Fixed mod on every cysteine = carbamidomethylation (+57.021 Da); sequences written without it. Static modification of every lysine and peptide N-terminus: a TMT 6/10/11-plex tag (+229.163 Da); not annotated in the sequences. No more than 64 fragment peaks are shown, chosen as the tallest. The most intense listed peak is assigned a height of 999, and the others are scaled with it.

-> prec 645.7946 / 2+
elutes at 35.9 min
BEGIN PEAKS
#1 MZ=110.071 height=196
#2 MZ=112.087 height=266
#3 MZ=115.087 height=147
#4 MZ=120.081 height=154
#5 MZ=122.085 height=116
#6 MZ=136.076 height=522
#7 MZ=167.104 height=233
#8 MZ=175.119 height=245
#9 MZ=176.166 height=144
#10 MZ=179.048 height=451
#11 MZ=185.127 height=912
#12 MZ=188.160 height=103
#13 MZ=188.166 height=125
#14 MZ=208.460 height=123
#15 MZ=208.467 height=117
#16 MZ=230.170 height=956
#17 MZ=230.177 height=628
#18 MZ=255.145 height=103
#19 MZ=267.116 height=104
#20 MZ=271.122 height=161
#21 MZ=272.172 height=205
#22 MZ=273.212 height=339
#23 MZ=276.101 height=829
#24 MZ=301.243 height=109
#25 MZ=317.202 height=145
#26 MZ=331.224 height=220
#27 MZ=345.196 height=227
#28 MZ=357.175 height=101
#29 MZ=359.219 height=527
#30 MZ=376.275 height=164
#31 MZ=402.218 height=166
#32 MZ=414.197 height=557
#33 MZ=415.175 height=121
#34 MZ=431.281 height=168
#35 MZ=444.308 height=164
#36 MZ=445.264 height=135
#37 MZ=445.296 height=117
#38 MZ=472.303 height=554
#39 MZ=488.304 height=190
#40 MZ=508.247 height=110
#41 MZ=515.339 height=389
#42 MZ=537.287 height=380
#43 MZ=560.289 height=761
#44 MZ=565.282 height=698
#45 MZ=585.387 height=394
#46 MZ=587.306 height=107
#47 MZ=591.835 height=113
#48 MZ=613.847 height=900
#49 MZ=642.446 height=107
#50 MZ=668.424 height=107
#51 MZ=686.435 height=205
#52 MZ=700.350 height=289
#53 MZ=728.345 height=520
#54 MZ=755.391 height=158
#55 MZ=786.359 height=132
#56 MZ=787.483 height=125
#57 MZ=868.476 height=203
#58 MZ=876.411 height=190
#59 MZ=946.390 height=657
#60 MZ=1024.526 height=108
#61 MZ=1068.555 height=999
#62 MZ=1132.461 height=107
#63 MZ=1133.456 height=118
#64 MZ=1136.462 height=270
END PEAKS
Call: DGYYMRPC
ID confidence: 98%
Also possible: none found
Calculated mass: 1289.5736 Da
Bond coverage: 6 of 7
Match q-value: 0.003
Species: Homo sapiens
Fragment ions:
BEGIN PEAKS
#1 MZ=110.071 height=196 ann=?
#2 MZ=112.087 height=266 ann=Imm-R-NH3
#3 MZ=115.087 height=147 ann=?
#4 MZ=120.081 height=154 ann=?
#5 MZ=122.085 height=116 ann=?
#6 MZ=136.076 height=522 ann=Imm-Y
#7 MZ=167.104 height=233 ann=?
#8 MZ=175.119 height=245 ann=?
#9 MZ=176.166 height=144 ann=?
#10 MZ=179.048 height=451 ann=y1
#11 MZ=185.127 height=912 ann=?
#12 MZ=188.160 height=103 ann=?
#13 MZ=188.166 height=125 ann=?
#14 MZ=208.460 height=123 ann=?
#15 MZ=208.467 height=117 ann=?
#16 MZ=230.170 height=956 ann=whole tag
#17 MZ=230.177 height=628 ann=?
#18 MZ=255.145 height=103 ann=?
#19 MZ=267.116 height=104 ann=?
#20 MZ=271.122 height=161 ann=?
#21 MZ=272.172 height=205 ann=?
#22 MZ=273.212 height=339 ann=?
#23 MZ=276.101 height=829 ann=y2
#24 MZ=301.243 height=109 ann=?
#25 MZ=317.202 height=145 ann=a1
#26 MZ=331.224 height=220 ann=?
#27 MZ=345.196 height=227 ann=b1
#28 MZ=357.175 height=101 ann=?
#29 MZ=359.219 height=527 ann=?
#30 MZ=376.275 height=164 ann=?
#31 MZ=402.218 height=166 ann=b2
#32 MZ=414.197 height=557 ann=?
#33 MZ=415.175 height=121 ann=y3-NH3
#34 MZ=431.281 height=168 ann=?
#35 MZ=444.308 height=164 ann=?
#36 MZ=445.264 height=135 ann=?
#37 MZ=445.296 height=117 ann=?
#38 MZ=472.303 height=554 ann=?
#39 MZ=488.304 height=190 ann=?
#40 MZ=508.247 height=110 ann=b6^2
#41 MZ=515.339 height=389 ann=?
#42 MZ=537.287 height=380 ann=a3
#43 MZ=560.289 height=761 ann=?
#44 MZ=565.282 height=698 ann=b3
#45 MZ=585.387 height=394 ann=?
#46 MZ=587.306 height=107 ann=?
#47 MZ=591.835 height=113 ann=?
#48 MZ=613.847 height=900 ann=?
#49 MZ=642.446 height=107 ann=?
#50 MZ=668.424 height=107 ann=?
#51 MZ=686.435 height=205 ann=?
#52 MZ=700.350 height=289 ann=a4
#53 MZ=728.345 height=520 ann=b4
#54 MZ=755.391 height=158 ann=?
#55 MZ=786.359 height=132 ann=?
#56 MZ=787.483 height=125 ann=?
#57 MZ=868.476 height=203 ann=?
#58 MZ=876.411 height=190 ann=?
#59 MZ=946.390 height=657 ann=y7
#60 MZ=1024.526 height=108 ann=?
#61 MZ=1068.555 height=999 ann=?
#62 MZ=1132.461 height=107 ann=?
#63 MZ=1133.456 height=118 ann=?
#64 MZ=1136.462 height=270 ann=?
END PEAKS

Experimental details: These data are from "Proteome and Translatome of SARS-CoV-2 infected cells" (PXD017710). Organism(s): Homo sapiens. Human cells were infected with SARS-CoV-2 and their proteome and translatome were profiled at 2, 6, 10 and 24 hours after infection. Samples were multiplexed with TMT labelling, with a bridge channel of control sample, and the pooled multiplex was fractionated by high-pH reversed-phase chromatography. Proteins were cut into peptides with trypsin. Fragment spectra were generated by HCD and measured on Q Exactive HF.